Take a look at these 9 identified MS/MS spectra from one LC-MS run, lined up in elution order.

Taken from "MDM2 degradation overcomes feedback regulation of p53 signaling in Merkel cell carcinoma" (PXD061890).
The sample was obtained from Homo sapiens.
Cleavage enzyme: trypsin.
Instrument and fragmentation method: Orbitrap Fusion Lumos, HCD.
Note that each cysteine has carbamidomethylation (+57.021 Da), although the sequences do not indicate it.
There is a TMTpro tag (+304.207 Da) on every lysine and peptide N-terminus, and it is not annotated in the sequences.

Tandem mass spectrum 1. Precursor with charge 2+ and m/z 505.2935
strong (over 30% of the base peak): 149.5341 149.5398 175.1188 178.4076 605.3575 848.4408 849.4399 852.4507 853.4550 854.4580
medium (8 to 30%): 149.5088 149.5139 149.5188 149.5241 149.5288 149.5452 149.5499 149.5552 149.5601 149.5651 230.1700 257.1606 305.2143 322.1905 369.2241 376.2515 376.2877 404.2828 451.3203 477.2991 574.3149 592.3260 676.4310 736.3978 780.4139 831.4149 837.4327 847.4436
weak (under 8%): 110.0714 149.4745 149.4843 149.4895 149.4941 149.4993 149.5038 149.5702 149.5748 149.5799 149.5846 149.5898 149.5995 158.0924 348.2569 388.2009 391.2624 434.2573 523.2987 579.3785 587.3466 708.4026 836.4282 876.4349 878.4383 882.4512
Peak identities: y1-17 (158.09), y1 (175.12), y2-17 (257.16), intact tag (305.21), a1 (348.26), b1 (376.25), y3-17 (388.20), b4-18 (587.35), b4 (605.36), a5 (708.40), b5 (736.40)
Interpretation: ASAAMVR
Probability: 0.90
Mods: only the fixed ones | Monoisotopic mass: 1008.5711 Da | Mass error: +1.3 ppm | Neutral mass: 1008.572 Da

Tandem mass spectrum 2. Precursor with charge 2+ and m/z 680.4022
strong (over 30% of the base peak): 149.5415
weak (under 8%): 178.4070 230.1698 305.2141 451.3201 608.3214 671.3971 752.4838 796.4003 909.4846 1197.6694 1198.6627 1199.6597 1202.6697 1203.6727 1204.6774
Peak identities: intact tag (305.21), y1 (451.32), b3 (608.32), p-18^2 (671.40), y4 (752.48), b5 (796.40), b6 (909.48)
Interpretation: STDTSLK
Probability: 0.90
Mods: only the fixed ones | Monoisotopic mass: 1358.7902 Da | Mass error: -0.3 ppm | Neutral mass: 1358.790 Da

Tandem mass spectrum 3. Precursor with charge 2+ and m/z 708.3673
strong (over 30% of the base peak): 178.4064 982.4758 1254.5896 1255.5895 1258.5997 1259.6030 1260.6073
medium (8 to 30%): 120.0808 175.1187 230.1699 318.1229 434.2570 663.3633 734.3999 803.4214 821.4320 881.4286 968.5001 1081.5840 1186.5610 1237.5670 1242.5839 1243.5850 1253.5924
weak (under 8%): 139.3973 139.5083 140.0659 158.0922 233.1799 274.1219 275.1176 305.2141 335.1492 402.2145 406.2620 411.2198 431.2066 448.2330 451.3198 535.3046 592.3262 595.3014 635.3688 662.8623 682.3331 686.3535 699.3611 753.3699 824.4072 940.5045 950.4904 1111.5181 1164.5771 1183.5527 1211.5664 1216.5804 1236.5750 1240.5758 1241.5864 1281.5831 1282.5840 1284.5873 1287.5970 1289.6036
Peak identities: Imm-F (120.08), y1-17 (158.09), y1 (175.12), intact tag (305.21), y2-17 (318.12), y2 (335.15), a1 (406.26), y3-17 (431.21), b1 (434.26), y3 (448.23), b2 (535.30), b3 (592.33), y4 (595.30), a4 (635.37), b4 (663.36), y5 (682.33), p-18^2 (699.36), b5 (734.40), y6 (753.37), b6-18 (803.42), b6 (821.43), y7 (824.41), y8 (881.43), a7 (940.50), b7-18 (950.49), b7 (968.50), y9 (982.48), b8 (1081.58)
Interpretation: ETGAASFLCR
Probability: 0.99
Mods: only the fixed ones | Monoisotopic mass: 1414.7199 Da | Mass error: +0.1 ppm | Neutral mass: 1414.720 Da

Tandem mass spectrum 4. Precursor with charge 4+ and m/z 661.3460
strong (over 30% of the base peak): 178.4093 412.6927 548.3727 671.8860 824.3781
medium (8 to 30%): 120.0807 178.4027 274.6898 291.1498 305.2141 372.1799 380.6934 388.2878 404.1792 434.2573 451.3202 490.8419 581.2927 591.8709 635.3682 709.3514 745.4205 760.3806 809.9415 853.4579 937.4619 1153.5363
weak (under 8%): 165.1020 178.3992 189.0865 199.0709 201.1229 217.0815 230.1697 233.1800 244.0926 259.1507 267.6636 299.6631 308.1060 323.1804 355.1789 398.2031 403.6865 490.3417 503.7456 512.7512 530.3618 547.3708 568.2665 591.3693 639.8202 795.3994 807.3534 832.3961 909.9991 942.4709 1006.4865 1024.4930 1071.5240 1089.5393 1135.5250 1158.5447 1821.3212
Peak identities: Imm-F (120.08), int. SE-28 (189.09), int. SE-18 (199.07), int. LS (201.12), int. SE (217.08), int. QD (244.09), y2^2 (274.69), intact tag (305.21), int. FC (308.11), b1 (434.26), y1 (451.32), y3^2 (490.84), y2-18 (530.36), y2 (548.37), b2 (581.29), y5^2 (591.87), int. SDK (635.37), y6^2 (671.89), b3 (709.35), y7^2 (745.42), b4-64 (760.38), int. CSDK (795.40), b4-17 (807.35), y8^2 (809.94), b4 (824.38), y9^2 (853.46), y10^2 (910.00), b5 (937.46), b6-18 (1006.49), b6 (1024.49), b7-64 (1089.54), b7-18 (1135.53), b7 (1153.54)
Interpretation: EM(+15.99)QDLSEFCSDKPK
Probability: 0.99
Mods: oxidation on M2 | Monoisotopic mass: 2641.3549 Da | Mass error: -0.0 ppm | Neutral mass: 2641.355 Da

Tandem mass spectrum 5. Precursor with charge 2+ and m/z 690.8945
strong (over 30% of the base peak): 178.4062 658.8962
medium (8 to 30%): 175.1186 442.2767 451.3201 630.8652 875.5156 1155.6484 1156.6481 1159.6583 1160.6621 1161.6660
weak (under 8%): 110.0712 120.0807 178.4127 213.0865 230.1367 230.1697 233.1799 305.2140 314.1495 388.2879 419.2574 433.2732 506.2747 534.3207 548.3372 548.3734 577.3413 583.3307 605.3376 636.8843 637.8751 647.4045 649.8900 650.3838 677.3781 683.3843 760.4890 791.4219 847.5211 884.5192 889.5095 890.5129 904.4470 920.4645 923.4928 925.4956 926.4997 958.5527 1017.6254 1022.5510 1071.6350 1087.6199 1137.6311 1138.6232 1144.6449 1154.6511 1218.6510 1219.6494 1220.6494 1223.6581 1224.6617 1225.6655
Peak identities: y1 (175.12), intact tag (305.21), b1 (433.27), y4-64 (442.28), y4 (506.27), b2 (534.32), b3 (647.40), p-64^2 (658.90), b4 (760.49), a5 (847.52), b5 (875.52), y8-64 (884.52), b6-64 (958.55), b6 (1022.55), b7-64 (1071.64)
Interpretation: QTLLDM(+15.99)IAR
Probability: 0.90
Mods: oxidation on M6 | Monoisotopic mass: 1379.7767 Da | Mass error: -1.6 ppm | Neutral mass: 1379.774 Da

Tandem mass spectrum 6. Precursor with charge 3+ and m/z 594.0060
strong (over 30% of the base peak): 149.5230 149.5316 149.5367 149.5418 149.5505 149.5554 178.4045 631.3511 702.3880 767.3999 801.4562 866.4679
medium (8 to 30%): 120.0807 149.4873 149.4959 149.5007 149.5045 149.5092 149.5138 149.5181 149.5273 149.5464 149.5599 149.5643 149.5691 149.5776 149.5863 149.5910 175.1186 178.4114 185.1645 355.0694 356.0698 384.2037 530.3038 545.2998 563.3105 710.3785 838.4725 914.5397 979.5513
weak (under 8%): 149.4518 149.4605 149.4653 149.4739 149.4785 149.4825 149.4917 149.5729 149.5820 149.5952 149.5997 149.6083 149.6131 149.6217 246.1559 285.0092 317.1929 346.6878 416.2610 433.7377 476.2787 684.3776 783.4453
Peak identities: Imm-F (120.08), y1 (175.12), y2 (246.16), y3 (317.19), y4 (416.26), b2 (476.28), y5 (530.30), b3-18 (545.30), b3 (563.31), y6 (631.35), y7-18 (684.38), y7 (702.39), b4 (710.38), b5 (767.40), y8-18 (783.45), y8 (801.46), a6 (838.47), b6 (866.47), y9 (914.54), b7 (979.55)
Interpretation: NGSFGVLVATNVAAR
Probability: 0.99
Mods: only the fixed ones | Monoisotopic mass: 1778.9964 Da | Mass error: -0.1 ppm | Neutral mass: 1778.996 Da

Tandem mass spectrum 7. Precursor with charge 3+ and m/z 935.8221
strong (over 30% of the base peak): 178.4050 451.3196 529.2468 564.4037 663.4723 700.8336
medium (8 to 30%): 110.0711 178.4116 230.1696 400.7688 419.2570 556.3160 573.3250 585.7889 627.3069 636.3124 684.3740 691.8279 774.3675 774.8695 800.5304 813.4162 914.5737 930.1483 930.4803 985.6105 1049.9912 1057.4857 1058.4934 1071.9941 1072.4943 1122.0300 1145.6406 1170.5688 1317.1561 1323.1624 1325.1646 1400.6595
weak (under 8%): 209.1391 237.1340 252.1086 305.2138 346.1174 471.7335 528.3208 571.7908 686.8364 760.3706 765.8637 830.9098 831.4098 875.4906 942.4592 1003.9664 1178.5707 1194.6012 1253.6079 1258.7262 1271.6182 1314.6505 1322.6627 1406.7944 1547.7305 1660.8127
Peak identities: Imm-H (110.07), int. HV-28 (209.14), int. HV (237.13), int. NH (252.11), intact tag (305.21), int. CAN (346.12), y4^2 (400.77), b1 (419.26), y1 (451.32), b5^2 (471.73), a2 (528.32), b6^2 (529.25), b2 (556.32), y2 (564.40), y7^2 (573.33), b7^2 (585.79), b8-18^2 (627.31), b8^2 (636.31), y3 (663.47), b3 (684.37), b9-18^2 (691.83), b9^2 (700.83), b10^2 (774.37), b10^2+i (774.87), y4 (800.53), b4 (813.42), b11^2 (830.91), b11^2+i (831.41), y5 (914.57), p-17^3 (930.15), p-17^3+i (930.48), b5 (942.46), y6 (985.61), b6 (1057.49), b6+i (1058.49), b15^2 (1071.99), b15^2+i (1072.49), y7 (1145.64), b7 (1170.57), b8-18 (1253.61), y8 (1258.73), b8 (1271.62), b9 (1400.66), b10 (1547.73), b11 (1660.81)
Interpretation: NHQEEDLTEFLCANHVLK
Probability: 0.99
Mods: only the fixed ones | Monoisotopic mass: 2804.4413 Da | Mass error: +1.1 ppm | Neutral mass: 2804.444 Da

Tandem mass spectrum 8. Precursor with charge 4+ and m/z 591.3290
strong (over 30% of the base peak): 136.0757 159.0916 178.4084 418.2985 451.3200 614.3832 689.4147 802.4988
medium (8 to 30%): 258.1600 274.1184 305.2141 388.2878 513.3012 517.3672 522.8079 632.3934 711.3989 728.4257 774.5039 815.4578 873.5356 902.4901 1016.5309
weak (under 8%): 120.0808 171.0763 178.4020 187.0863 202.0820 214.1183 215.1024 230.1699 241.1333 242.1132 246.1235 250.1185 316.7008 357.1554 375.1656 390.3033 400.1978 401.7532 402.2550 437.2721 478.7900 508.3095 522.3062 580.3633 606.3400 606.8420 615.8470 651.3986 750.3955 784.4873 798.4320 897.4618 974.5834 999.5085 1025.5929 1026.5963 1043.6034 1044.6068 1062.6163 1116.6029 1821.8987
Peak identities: Imm-Y (136.08), Imm-W (159.09), int. NS (202.08), int. VN (214.12), int. VD (215.10), int. SW-28 (246.12), int. SW (274.12), intact tag (305.21), int. TSW-18 (357.16), int. TSW (375.17), a1 (390.30), int. WVN (400.20), b1 (418.30), y1 (451.32), b2 (517.37), y2 (614.38), b3 (632.39), b4 (689.41), y3-17 (711.40), y3 (728.43), a5 (774.50), b5-18 (784.49), y4-17 (798.43), b5 (802.50), y4 (815.46), b6 (873.54), y5 (902.49), b7 (974.58), y6-17 (999.51), y6 (1016.53), b8-18 (1043.60), b8-18+i (1044.61)
Interpretation: LVDGLATSWVNSSNYK
Probability: 0.99
Mods: only the fixed ones | Monoisotopic mass: 2361.2826 Da | Mass error: +1.8 ppm | Neutral mass: 2361.287 Da

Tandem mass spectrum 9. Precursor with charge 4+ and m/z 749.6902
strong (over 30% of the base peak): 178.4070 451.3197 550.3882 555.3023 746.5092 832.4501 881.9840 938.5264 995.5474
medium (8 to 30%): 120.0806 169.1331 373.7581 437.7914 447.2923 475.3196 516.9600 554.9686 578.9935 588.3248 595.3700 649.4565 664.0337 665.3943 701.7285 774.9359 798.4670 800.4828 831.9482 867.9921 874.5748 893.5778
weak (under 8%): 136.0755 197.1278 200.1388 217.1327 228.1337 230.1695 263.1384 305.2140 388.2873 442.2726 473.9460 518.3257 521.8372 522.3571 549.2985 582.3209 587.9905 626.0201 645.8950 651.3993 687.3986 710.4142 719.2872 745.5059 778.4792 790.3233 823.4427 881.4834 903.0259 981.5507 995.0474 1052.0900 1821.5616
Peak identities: Imm-F (120.08), int. PV-28 (169.13), int. PV (197.13), int. LN-28 (200.14), int. LN (228.13), intact tag (305.21), y4^2 (373.76), b2^2 (437.79), b1 (442.27), y5^2 (447.29), y1 (451.32), b7^3 (473.95), b8^3 (516.96), b4^2 (521.84), y2 (550.39), b9^3 (555.30), b10^3 (588.32), b5^2 (595.37), b11^3 (626.02), b6^2 (645.90), y3 (649.46), b12^3 (664.03), b13^3 (701.73), b7^2 (710.41), y4 (746.51), b8^2 (774.94), b9-18^2 (823.44), b9^2 (832.45), b2 (874.57), b10^2 (881.98), y5 (893.58), b11^2 (938.53), b12^2 (995.55), b13^2 (1052.09)
Interpretation: HKPAFTEEDVLNIFPVVK
Probability: 0.99
Mods: only the fixed ones | Monoisotopic mass: 2994.7364 Da | Mass error: -1.6 ppm | Neutral mass: 2994.732 Da